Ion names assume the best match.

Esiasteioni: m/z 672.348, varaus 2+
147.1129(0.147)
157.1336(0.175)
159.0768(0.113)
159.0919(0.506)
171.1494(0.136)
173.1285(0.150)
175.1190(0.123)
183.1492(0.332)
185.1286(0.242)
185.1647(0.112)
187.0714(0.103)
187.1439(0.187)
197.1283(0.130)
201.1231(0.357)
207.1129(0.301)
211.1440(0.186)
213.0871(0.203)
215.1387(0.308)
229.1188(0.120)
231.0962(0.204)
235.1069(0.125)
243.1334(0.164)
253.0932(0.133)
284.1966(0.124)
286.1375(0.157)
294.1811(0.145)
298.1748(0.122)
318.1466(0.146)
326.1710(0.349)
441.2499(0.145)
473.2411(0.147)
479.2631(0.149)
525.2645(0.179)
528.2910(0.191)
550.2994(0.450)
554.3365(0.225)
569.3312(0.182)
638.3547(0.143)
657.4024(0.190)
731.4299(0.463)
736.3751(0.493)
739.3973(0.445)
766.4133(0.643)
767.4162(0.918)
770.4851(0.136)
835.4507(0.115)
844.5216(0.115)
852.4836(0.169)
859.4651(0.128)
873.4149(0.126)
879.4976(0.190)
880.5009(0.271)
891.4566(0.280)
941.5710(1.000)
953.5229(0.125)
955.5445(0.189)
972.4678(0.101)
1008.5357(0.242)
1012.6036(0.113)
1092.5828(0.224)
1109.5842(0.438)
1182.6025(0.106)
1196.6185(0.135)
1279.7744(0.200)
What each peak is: 147.1129 (y1), 294.1811 (y2), 441.2499 (y3), 554.3365 (y4), 766.4133 (y6), 879.4976 (y7), 1008.5357 (y8), 1109.5842 (y9), 1196.6185 (y10), 235.1069 (b2), 318.1466 (b3-H2O), 207.1129 (a2), 326.1710 (internal-LPD), 473.2411 (internal-PDLF)
Interpretation: FSTELPDLFFK
Confidence: secure
Modified residues: none; Intensity explained: 23%; Bonds covered: 9 of 10; From protein: Uncharacterized protein (NEMVEDRAFT_v1g222695, A7T5R5)

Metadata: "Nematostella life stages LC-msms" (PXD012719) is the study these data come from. The biological source of the sample is Nematostella vectensis. Proteolysis: trypsin. Instrument: Q Exactive. The peak lists were processed by MaxQuant, which moves fragments of known charge to their 1+ m/z.